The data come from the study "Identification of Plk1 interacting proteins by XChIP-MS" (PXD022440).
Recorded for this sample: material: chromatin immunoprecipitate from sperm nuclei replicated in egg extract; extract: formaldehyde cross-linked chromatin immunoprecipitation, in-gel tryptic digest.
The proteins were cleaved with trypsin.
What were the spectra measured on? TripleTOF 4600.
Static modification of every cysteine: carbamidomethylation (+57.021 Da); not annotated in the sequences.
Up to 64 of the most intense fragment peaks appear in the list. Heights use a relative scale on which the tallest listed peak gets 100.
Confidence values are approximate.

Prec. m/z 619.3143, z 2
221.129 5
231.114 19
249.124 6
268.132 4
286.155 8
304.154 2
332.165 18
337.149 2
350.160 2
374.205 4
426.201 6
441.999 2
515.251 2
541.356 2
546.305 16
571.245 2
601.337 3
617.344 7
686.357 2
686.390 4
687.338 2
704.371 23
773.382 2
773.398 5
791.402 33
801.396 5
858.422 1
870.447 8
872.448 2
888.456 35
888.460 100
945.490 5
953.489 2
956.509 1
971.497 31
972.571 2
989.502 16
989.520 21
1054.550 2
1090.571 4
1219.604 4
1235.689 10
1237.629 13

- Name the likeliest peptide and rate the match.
  #1 FTTPSSATAAQR | 99%

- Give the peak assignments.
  {"221.129": "a2", "231.114": "b2-H2O", "249.124": "b2", "286.155": "y2-NH3", "332.165": "b3-H2O", "515.251": "internal PSSATA", "546.305": "y5", "617.344": "y6", "686.357": "y7-H2O", "687.338": "y7-NH3", "704.371": "y7", "773.398": "y8-H2O", "791.402": "y8", "870.447": "y9-H2O", "888.456": "y9", "971.497": "y10-H2O", "989.502": "y10", "1237.629": "parent"}

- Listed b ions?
  b2.

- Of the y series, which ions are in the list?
  y5, y6, y7, y8, y9 and y10.